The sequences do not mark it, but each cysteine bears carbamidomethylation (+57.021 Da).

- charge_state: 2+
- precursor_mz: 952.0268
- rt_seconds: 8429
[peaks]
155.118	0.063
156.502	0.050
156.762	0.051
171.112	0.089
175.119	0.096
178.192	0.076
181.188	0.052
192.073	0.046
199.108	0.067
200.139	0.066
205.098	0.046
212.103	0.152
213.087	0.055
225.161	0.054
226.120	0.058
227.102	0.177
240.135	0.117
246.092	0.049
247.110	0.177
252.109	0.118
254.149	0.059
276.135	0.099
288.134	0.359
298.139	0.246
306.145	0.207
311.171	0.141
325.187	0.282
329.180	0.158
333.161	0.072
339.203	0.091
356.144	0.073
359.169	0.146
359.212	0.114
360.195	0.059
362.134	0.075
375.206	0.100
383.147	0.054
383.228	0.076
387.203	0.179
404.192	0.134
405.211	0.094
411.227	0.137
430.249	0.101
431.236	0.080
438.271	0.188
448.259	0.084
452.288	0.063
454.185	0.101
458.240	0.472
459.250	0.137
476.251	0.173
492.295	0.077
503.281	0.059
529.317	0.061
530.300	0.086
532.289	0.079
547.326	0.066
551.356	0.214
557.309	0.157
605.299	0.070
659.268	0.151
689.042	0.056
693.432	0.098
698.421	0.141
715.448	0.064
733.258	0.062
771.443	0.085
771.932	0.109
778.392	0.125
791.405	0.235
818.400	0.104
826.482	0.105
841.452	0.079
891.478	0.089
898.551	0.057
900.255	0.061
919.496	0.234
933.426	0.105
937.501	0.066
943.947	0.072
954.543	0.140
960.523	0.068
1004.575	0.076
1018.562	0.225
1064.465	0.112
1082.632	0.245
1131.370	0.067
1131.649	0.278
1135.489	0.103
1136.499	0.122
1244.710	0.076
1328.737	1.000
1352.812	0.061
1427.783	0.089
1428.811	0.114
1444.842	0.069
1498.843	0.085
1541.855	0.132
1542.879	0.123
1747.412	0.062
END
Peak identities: [(1328.737, "y12"), (458.240, "b5-H2O"), (288.134, "b3-H2O"), (325.187, "internal-PNI"), (551.356, "internal-PNILL"), (306.145, "b3"), (438.271, "internal-PNIL"), (387.203, "b4-H2O"), (247.110, "y2"), (476.251, "b5"), (329.180, "internal-GTVA"), (557.309, "b6-H2O"), (698.421, "internal-PNILLF"), (311.171, "internal-VPN"), (404.192, "internal-FQGA"), (778.392, "y7"), (375.206, "y3"), (405.211, "b4"), (891.478, "y8"), (1427.783, "y13"), (1498.843, "y14"), (1004.575, "y9"), (205.098, "b2")]
Best candidate: FGTVAVPNILLFQGAKPM (near certain, 99%)
PTMs: none; Molecular formula: C90H143N21O22S; Precursor error: -2.5 ppm; Cleavages seen: 10 of 17; Protein's organism: Homo sapiens; Measured neutral mass: 1902.039 Da; Termini: one end was not made by the enzyme; Residues the ladder does not order: F1-G2, P7-I9, F12-A15, P17-M18

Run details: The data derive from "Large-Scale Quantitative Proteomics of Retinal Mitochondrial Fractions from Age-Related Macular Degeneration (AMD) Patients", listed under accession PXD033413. Organism(s): Homo sapiens. Experimental condition: material: retinal pigment epithelium, organelle-enriched fraction; clinical group: early AMD (Minnesota Grading System stage 2). Cleaved with trypsin. For these measurements the instrument was Orbitrap Fusion Lumos.